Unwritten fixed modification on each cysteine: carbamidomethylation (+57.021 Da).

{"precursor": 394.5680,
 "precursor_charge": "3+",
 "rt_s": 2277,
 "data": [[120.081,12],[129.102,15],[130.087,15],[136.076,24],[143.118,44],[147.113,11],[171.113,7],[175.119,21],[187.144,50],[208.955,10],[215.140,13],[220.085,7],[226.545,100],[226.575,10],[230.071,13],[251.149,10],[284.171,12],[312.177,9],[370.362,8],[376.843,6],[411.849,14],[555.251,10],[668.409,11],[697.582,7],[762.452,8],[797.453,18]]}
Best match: AVTLEGTIIHK
Probability correct: 99%
Alternatives: none close
Chemical formula: C53H92N14O16
Calculated monoisotopic mass: 1180.6816 Da
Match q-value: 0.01
Neutral mass: 1180.682 Da
Matched peaks: 147.113: y1, 284.171: y2, 668.409: y6, 797.453: y7, 171.113: b2, 129.102: y1-18, 130.087: y1-17, 143.118: a2

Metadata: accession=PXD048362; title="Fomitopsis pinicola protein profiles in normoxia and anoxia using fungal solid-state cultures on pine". This one is from Fomitopsis pinicola. Enzyme: trypsin. Data acquired on Orbitrap Exploris 480.